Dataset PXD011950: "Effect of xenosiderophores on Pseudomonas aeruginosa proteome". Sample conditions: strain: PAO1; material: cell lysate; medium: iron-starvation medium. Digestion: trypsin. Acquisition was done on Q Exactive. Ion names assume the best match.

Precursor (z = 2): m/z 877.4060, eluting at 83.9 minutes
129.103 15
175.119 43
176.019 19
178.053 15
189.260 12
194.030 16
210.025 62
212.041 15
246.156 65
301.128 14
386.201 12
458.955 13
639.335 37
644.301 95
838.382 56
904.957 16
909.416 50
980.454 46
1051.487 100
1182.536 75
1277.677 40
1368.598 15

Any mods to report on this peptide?
No.

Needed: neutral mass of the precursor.
Taking the proton mass 1.00728 off the m/z and then multiplying by 2 gives 1752.797 Da.

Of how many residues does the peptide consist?
The peptide has 17 residues.

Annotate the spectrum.
y1 175.12
y2 246.16
int. NW 301.13
b4 386.20
y6 644.30
y8 838.38
y9 909.42
y10 980.45
y11 1051.49
y12 1182.54
y13 1368.60

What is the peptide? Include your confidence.
LSANWMAAAGHPGEDAR, probability 0.99

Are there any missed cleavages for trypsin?
Missed cleavages: none.

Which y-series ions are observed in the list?
y1, y2, y6, y8, y9, y10, y11, y12 and y13.

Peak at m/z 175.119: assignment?
The peak at m/z 175.119 is the ion y1, which here means the last residue (R), charge 1+.

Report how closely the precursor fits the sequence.
We calculate m/z 877.4074, so the error is -1.6 ppm.